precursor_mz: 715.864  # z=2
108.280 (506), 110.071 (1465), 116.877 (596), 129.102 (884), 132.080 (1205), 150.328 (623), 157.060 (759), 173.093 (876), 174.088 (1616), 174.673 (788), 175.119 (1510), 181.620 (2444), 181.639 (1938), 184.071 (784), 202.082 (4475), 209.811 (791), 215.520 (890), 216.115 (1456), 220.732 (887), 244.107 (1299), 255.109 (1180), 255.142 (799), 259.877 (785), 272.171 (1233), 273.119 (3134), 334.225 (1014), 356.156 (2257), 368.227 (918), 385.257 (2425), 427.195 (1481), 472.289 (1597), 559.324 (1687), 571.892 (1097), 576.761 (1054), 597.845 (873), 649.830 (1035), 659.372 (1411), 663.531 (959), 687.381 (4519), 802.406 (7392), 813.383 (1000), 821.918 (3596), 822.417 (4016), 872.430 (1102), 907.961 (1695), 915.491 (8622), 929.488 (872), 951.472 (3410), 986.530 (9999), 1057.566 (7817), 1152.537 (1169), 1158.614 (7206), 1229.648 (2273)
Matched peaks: 173.093 = internal AT, 174.088 = a_2, 175.119 = y_1, 184.071 = b_2-H2O, 202.082 = b_2, 255.109 = b_3-H2O, 273.119 = b_3, 356.156 = b_4-H2O, 368.227 = y_3-NH3, 385.257 = y_3, 427.195 = b_5-H2O, 472.289 = y_4, 559.324 = y_5, 687.381 = y_6, 802.406 = y_7, 915.491 = y_8, 986.530 = y_9, 1057.566 = y_10, 1158.614 = y_11, 1229.648 = y_12
Proposed sequence: NSATAALDQSSPLR
Estimated confidence: almost certain
Runners-up: none in contention
Modifications: none | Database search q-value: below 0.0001 | From protein: Peroxidase 57 (PER57, Q43729) | Position in protein: 226-239 | Protein's organism: Arabidopsis thaliana | Residues whose order the peaks leave open: N1-S2, P12-L13

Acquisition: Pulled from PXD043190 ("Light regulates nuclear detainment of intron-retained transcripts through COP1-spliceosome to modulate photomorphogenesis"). The sample is from Arabidopsis thaliana. Conditions of this sample: genotype: DCS1 overexpression (YFP tag); treatment: immunoprecipitation bait DCS1 (YFP tag). Enzymatic digestion was performed using trypsin. MS2 spectra: HCD, acquired on Orbitrap Fusion.